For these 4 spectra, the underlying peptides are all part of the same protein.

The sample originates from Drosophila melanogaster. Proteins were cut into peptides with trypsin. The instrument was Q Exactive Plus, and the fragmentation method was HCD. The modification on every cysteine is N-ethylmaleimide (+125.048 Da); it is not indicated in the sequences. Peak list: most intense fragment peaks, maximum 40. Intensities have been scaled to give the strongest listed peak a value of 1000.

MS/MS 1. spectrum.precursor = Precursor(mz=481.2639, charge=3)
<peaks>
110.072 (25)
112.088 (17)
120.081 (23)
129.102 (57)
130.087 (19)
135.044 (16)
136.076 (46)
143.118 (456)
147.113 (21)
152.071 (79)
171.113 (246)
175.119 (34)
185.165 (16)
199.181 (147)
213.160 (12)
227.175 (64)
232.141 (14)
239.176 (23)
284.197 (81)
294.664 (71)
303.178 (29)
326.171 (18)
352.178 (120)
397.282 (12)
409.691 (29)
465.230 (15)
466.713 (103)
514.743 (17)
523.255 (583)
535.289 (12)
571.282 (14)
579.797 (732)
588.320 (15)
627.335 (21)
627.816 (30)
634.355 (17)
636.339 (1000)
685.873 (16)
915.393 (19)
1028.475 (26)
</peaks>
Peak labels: 636.339 [y11++] | 579.797 [y10++] | 523.255 [y9++] | 143.118 [a2+] | 171.113 [b2+] | 199.181 [int. II-CO] | 352.178 [y6++] | 466.713 [y8++] | 284.197 [b3+] | 294.664 [y5++] | 227.175 [int. II] | 175.119 [y1+] | 303.178 [y3+] | 409.691 [y7++] | 1028.475 [y9-NH3+] | 627.335 [y11-H2O++] | 915.393 [y8-NH3+] | 112.088 [imm. R-NH3] | 514.743 [y9-NH3++] | 185.165 [int. VI-CO] | 685.873 [y12++] | 588.320 [y5+] | 571.282 [y10-NH3++] | 232.141 [y2+] | 213.160 [int. VI] | 397.282 [b4+]
Candidates, best first: {"AVIILNDDREAGR": "confident"}

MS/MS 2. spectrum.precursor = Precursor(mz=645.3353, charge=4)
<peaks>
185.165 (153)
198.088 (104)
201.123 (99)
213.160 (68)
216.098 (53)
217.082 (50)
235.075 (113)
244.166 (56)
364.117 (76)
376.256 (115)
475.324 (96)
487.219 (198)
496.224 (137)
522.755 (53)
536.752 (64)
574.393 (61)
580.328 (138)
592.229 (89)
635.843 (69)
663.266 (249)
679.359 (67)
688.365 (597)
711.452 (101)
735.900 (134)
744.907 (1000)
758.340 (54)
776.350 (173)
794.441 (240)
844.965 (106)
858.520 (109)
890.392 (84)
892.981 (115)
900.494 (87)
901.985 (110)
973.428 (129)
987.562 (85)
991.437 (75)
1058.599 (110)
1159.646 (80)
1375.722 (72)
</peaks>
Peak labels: 744.907 [y13++] | 688.365 [y12++] | 663.266 [b6+] | 794.441 [y14++] | 776.350 [b7+] | 185.165 [int. VL-CO] | 580.328 [y10++] | 735.900 [y13-H2O++] | 973.428 [b9-H2O+] | 892.981 [y16-H2O++] | 376.256 [y3+] | 235.075 [b2+] | 901.985 [y16++] | 1058.599 [y9+] | 858.520 [y7+] | 844.965 [y15++] | 198.088 [int. NT-H2O] | 711.452 [y6+] | 201.123 [int. TV] | 475.324 [y4+] | 592.229 [b5+] | 987.562 [y8+] | 890.392 [b8+] | 1159.646 [y10+] | 364.117 [b3+] | 991.437 [b9+] | 1375.722 [y12+] | 635.843 [y11-H2O++] | 213.160 [int. VL] | 679.359 [y12-H2O++] | 574.393 [y5+] | 758.340 [b7-H2O+] | 216.098 [int. NT] | 217.082 [int. SE]
Candidates, best first: {"M[+15.9949]SELDALNTVLSETAEFHVVTKK": "confident"}

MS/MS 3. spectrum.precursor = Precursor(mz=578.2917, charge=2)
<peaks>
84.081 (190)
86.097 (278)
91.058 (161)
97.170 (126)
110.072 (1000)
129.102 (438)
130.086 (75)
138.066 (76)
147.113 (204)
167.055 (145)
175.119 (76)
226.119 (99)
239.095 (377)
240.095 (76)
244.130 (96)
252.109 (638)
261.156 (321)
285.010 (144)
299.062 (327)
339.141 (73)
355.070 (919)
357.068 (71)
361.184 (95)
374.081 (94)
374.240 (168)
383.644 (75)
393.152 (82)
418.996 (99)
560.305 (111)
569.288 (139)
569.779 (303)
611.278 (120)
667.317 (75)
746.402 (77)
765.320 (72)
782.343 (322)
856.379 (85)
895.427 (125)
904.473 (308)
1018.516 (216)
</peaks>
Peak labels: 110.072 [imm. H] | 252.109 [b2+] | 129.102 [y1-H2O+] | 782.343 [b8+] | 261.156 [y2+] | 904.473 [y9+] | 569.779 [prec-NH3++] | 86.097 [imm. L/I] | 1018.516 [y10+] | 147.113 [y1+] | 84.081 [imm. K-NH3] | 374.240 [y3+] | 569.288 [prec-H2O++] | 895.427 [b9+] | 560.305 [y5+] | 244.130 [y2-NH3+] | 393.152 [b4-NH3+] | 746.402 [y7+] | 667.317 [b7+] | 130.086 [y1-NH3+] | 339.141 [b3+] | 765.320 [b8-NH3+]
Candidates, best first: {"HNSASVADINK": "confident"}

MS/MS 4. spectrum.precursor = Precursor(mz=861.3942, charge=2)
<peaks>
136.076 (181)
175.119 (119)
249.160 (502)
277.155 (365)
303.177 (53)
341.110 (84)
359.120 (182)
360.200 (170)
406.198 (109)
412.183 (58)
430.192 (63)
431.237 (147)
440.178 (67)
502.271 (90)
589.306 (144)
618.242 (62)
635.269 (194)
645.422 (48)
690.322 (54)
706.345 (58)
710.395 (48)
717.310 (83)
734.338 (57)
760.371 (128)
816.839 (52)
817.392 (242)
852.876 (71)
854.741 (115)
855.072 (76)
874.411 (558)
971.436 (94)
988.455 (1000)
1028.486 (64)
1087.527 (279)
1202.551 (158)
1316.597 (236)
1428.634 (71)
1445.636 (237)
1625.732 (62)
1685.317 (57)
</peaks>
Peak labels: 988.455 [y11+] | 874.411 [y10+] | 249.160 [a2+] | 277.155 [b2+] | 1087.527 [y12+] | 817.392 [y9+] | 1445.636 [y15+] | 1316.597 [y14+] | 635.269 [b5+] | 359.120 [int. END] | 136.076 [imm. Y] | 360.200 [y3+] | 1202.551 [y13+] | 431.237 [y4+] | 589.306 [y6+] | 760.371 [y8+] | 175.119 [y1+] | 406.198 [b3+] | 971.436 [y11-NH3+] | 502.271 [y5+] | 341.110 [int. END-H2O] | 717.310 [b6-NH3+] | 852.876 [prec-NH3++] | 618.242 [b5-NH3+] | 706.345 [a6+] | 734.338 [b6+] | 303.177 [y2+]
Candidates, best first: {"YIENDVNGGGNSAAGQR": "confident"}

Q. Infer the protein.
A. Twenty-four, isoform B (tyf, Q9W4M7).